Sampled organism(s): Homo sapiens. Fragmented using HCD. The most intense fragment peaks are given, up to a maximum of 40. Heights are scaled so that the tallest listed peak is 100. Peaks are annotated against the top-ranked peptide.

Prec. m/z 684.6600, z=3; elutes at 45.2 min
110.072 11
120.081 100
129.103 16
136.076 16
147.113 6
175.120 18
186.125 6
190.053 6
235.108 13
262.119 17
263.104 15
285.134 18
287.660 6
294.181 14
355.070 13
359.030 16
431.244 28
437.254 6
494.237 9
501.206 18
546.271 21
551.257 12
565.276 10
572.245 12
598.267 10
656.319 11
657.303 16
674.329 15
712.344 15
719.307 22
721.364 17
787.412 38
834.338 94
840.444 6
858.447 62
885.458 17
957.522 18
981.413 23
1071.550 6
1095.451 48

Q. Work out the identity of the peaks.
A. 110.072 = imm H, 120.081 = imm F, 129.103 = y1-H2O, 147.113 = y1, 235.108 = int. FD-CO, 262.119 = int. FN, 263.104 = int. FD, 285.134 = int. HF, 294.181 = y2, 431.244 = y3, 494.237 = int. LQDH, 501.206 = b5, 546.271 = y4, 572.245 = b6, 656.319 = y5-H2O, 657.303 = y5-NH3, 674.329 = y5, 719.307 = b7, 787.412 = y6, 834.338 = b8, 840.444 = y7-H2O, 858.447 = y7, 957.522 = y8, 981.413 = b9, 1071.550 = y9, 1095.451 = b10

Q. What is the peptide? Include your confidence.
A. GDRGDAFDFNVALQDHFK (very high, 99%)

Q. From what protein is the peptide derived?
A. Adaptin ear-binding coat-associated protein 2 (NECAP2, Q9NVZ3), residues 110 to 127.

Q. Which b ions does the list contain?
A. b5, b6, b7, b8, b9 and b10.